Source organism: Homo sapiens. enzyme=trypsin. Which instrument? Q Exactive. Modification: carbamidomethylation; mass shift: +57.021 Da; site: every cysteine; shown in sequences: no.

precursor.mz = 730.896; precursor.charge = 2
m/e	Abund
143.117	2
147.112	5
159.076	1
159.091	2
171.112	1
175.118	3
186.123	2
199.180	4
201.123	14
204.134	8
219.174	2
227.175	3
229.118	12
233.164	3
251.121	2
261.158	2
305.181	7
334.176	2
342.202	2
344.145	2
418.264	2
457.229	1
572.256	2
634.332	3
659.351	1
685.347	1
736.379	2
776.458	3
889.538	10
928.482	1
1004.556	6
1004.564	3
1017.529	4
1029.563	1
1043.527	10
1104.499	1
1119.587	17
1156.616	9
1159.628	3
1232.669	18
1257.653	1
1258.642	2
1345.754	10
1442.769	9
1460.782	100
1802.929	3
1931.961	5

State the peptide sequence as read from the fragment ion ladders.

At charge 2+, a precursor m/z of 730.896 gives a neutral mass of 1459.777 Da.

y series from the C-terminal end, starting value H2O + H+ (19.018):
y1 147.112: +128.094 = K
y2 204.134: +57.022 = G
y3 305.181: +101.047 = T
y4 418.264: +113.083 = L/I
y6 634.332: +216.068 = possibly D + T, or E + S
y7 776.458: +142.126 = K(+14.02)
y8 889.538: +113.080 = L/I
y9 1004.564: +115.026 = D
y10 1119.587: +115.023 = D
y11 1232.669: +113.082 = L/I
y12 1345.754: +113.085 = L/I
Delta (MH+ - last y): 115.03 = D

b ladder, starting at 1.007 for a proton, read from the N-terminus:
b2 229.118: +228.111 = possibly D + L/I, or E + V, or M + P
b3 342.202: +113.084 = L/I
b4 457.229: +115.027 = D
b5 572.256: +115.027 = D
b? 1043.527: +471.271 = unidentified residues
b? 1156.616: +113.089 = L/I
b? 1257.653: +101.037 = T
The gap from the last b ion to the whole peptide (MH+, less water) is 185.12, which corresponds to possibly G + K

These steps get as far as DLLDDLK[Methyl]<216.068>LTGK, leaving the gaps open. I and L are not distinguished.

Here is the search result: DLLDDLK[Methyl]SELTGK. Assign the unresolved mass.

216.068 Da is SE, whose residues add up to 216.075.
Whole peptide: calculated 1459.777 Da, measured 1459.777.

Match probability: 85%
Peak identities:
y1 147.112
y2 204.134
y3 305.181
y4 418.264
y6 634.332
y7 776.458
y8 889.538
y9 1004.564
y10 1119.587
y11 1232.669
y12 1345.754
b2 229.118
b3 342.202
b4 457.229
b5 572.256
b9 1043.527
b10 1156.616
b11 1257.653
y2-18 186.123
a2 201.123
parent 1460.782
int(TG) 159.076
int(LL-28) 199.180
int(LL) 227.175
int(LDD) 344.145